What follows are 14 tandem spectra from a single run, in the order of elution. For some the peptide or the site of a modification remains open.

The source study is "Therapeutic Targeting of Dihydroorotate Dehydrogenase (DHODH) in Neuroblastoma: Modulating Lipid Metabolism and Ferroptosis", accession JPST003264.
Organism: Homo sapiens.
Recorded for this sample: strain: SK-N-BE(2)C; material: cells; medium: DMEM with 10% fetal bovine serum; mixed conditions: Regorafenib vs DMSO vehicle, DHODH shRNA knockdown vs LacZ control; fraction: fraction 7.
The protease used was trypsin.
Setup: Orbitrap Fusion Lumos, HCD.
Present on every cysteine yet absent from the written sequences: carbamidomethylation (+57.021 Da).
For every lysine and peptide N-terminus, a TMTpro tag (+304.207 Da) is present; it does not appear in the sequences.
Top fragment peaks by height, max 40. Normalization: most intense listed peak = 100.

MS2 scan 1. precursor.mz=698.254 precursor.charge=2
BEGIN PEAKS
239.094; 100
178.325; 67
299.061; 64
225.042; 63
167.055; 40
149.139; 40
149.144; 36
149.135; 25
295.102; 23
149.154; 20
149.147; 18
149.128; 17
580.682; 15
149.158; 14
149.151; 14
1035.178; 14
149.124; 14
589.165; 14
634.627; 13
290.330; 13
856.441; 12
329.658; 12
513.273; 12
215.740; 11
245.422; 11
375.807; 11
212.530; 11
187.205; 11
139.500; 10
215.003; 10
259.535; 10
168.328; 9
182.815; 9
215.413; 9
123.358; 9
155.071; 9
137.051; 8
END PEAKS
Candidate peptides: no confident match

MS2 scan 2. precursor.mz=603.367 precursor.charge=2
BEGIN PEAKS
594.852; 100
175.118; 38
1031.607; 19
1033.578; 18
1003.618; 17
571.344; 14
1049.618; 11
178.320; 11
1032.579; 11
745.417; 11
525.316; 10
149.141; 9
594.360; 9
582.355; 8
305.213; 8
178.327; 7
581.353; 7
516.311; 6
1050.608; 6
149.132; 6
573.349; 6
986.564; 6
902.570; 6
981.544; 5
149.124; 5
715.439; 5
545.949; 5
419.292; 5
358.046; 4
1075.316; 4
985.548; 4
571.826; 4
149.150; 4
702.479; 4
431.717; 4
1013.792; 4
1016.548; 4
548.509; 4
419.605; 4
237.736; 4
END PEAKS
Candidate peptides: unidentified

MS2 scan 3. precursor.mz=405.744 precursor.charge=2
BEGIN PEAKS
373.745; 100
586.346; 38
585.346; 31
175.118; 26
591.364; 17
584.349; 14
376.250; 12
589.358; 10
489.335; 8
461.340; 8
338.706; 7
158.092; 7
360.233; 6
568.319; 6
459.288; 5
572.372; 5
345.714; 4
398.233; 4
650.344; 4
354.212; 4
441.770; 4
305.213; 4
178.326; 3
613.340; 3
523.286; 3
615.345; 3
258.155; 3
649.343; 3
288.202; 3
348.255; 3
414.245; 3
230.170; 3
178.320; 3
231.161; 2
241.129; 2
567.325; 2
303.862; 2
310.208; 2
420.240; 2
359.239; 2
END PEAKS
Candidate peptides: no reliable match

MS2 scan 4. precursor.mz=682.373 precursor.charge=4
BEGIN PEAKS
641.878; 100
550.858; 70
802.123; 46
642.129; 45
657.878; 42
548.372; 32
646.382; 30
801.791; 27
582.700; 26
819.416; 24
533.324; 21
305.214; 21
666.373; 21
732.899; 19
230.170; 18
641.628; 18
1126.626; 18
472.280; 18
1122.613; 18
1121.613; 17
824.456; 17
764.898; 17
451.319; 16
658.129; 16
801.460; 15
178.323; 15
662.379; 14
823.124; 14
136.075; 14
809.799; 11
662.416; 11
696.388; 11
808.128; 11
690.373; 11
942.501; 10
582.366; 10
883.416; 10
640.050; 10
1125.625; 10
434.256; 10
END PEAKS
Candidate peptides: not identified

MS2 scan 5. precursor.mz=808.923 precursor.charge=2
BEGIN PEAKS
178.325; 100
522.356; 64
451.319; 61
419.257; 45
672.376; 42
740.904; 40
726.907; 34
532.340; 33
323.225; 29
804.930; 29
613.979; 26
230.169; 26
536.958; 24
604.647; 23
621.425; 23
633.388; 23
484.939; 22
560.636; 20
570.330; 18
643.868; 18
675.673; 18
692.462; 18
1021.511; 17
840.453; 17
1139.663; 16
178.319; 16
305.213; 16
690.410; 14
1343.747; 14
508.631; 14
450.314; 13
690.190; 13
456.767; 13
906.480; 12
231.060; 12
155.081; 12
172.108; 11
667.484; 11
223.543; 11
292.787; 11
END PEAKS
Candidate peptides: no confident match

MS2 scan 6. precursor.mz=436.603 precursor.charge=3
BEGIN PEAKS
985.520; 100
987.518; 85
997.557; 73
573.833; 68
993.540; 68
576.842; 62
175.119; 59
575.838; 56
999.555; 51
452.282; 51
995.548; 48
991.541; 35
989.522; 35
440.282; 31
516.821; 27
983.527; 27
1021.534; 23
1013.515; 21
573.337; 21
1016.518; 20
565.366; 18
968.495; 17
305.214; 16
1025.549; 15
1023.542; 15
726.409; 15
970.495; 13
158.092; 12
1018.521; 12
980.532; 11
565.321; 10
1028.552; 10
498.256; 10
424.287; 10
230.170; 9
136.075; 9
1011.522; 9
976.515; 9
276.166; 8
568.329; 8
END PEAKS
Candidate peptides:
* FLQQRRR (less likely)
Fragment assignments: 158.092 y1-NH3 | 175.119 y1 | 305.214 whole tag | 424.287 a1 | 452.282 b1 | 565.366 b2 | 726.409 y5-NH3

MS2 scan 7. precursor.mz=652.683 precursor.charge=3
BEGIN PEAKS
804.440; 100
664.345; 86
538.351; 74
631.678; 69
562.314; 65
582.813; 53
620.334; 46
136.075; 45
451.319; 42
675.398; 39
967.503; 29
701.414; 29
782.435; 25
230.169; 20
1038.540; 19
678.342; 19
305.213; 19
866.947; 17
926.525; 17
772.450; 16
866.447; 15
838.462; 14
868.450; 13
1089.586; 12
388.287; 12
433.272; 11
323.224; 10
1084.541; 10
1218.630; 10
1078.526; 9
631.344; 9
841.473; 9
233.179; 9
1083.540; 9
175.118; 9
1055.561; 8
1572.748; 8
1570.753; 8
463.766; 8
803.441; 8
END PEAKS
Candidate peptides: no peptide assigned

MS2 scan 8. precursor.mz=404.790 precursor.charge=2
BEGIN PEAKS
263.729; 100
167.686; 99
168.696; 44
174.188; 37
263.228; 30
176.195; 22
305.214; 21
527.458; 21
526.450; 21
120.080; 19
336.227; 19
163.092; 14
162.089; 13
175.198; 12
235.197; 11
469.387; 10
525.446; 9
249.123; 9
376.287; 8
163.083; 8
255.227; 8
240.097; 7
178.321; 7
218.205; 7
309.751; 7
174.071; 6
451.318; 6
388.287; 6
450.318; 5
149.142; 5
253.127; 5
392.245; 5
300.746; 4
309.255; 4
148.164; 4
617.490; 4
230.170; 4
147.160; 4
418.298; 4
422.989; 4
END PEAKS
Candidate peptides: not identified

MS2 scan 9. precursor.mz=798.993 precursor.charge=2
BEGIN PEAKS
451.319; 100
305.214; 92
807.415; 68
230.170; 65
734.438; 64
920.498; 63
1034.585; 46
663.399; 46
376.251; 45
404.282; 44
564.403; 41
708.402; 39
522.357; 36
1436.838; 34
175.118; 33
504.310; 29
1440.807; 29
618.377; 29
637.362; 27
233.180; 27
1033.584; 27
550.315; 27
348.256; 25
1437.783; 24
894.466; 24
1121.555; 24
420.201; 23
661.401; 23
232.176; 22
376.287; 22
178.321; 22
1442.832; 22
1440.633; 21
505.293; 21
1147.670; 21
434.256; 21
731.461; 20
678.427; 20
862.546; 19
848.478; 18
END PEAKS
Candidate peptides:
* AQSSELILK (highly likely)
Monoisotopic mass: 1595.9744 Da
Species: Homo sapiens
Fragment assignments: 305.214 whole tag | 348.256 a1 | 376.251 b1 | 451.319 y1 | 504.310 b2 | 564.403 y2 | 807.415 b5 | 920.498 b6 | 1033.584 b7

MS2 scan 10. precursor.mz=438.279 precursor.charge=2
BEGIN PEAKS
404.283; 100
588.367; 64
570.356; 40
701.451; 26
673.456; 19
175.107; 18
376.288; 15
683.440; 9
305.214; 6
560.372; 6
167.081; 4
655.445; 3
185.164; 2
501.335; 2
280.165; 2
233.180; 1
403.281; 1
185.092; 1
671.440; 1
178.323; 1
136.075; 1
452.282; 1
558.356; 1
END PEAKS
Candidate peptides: no reliable match

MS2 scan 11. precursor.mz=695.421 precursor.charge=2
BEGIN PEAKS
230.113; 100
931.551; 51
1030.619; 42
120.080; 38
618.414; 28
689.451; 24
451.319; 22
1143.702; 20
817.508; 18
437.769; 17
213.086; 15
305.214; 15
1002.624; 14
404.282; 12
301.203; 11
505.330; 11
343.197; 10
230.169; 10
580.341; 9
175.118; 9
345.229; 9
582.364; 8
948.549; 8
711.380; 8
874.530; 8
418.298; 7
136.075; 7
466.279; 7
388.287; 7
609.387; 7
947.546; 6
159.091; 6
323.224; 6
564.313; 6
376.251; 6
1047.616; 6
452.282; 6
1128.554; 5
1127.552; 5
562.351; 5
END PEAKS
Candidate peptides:
* IRTAQGRQR (about even)
Fragment assignments: 175.118 y1 | 437.769 b5++ | 466.279 b6++ | 874.530 b5 | 931.551 b6

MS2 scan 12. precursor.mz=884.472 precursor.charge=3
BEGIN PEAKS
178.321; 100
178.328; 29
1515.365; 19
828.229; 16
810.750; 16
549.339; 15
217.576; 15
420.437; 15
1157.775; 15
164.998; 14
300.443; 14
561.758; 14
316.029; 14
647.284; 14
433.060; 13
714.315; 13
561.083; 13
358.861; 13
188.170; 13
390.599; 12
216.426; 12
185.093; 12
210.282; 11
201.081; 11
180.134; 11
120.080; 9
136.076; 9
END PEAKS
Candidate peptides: none found

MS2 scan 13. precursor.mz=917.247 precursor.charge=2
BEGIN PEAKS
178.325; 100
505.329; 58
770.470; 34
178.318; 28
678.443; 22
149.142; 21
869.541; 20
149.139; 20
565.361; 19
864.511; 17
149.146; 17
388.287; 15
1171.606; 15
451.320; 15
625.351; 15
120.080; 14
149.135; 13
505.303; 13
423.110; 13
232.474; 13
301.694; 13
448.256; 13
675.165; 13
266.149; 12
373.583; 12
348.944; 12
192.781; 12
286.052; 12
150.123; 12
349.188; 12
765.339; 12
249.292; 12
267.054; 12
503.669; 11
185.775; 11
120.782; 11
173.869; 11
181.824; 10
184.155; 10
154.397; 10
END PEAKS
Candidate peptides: no reliable match

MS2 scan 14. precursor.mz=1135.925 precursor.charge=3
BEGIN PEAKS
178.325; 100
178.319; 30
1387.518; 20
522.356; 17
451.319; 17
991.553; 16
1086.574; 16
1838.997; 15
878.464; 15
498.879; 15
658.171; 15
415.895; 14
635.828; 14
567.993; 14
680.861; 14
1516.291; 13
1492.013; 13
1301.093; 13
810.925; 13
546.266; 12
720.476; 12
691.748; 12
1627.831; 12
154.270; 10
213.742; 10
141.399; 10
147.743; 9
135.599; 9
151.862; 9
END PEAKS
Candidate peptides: unassigned